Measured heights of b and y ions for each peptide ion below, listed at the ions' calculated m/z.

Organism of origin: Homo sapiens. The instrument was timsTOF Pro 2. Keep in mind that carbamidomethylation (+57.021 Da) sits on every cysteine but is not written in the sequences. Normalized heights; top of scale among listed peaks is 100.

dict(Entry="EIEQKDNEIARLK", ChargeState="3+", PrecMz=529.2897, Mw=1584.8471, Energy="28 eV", x=[244.171, 365.235, 416.298, 479.769, 487.335, 493.725, 543.817, 600.419, 607.846, 628.330, 672.367, 729.462, 843.505, 958.532, 986.443], abundance=[12, 61, 12, 20, 29, 61, 83, 73, 100, 71, 49, 25, 59, 41, 31], ion=["y4^2", "y6^2", "y3", "y8^2", "y4", "b8^2", "y9^2", "y5", "y10^2", "b5", "y11^2", "y6", "y7", "y8", "b8"])

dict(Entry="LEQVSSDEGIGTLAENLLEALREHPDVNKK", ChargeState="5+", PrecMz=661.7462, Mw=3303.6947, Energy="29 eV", x=[371.193, 470.261, 488.319, 557.293, 618.346, 644.325, 653.865, 700.399, 718.386, 759.352, 774.928, 831.470, 888.395, 888.492, 945.416, 988.532, 1045.074, 1058.500, 1115.521, 1216.569], abundance=[60, 100, 46, 31, 25, 34, 18, 49, 75, 30, 54, 67, 56, 49, 53, 26, 70, 42, 13, 42], ion=["b3", "b4", "y4", "b5", "y10^2", "b6", "y11^2", "y6", "y12^2", "b7", "y13^2", "y14^2", "b8", "y15^2", "b9", "y17^2", "y18^2", "b10", "b11", "b12"])

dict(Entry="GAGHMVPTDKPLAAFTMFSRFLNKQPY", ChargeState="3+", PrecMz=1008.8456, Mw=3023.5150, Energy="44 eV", x=[279.134, 323.146, 407.193, 454.187, 535.287, 553.255, 875.443, 1188.115, 1236.641, 1245.625, 1309.672, 1373.701], abundance=[30, 29, 40, 21, 66, 45, 5, 62, 100, 11, 50, 43], ion=["y2", "b4", "y3", "b5", "y4", "b6", "y14^2", "y20^2", "y21^2", "b23^2", "b24^2", "b25^2"])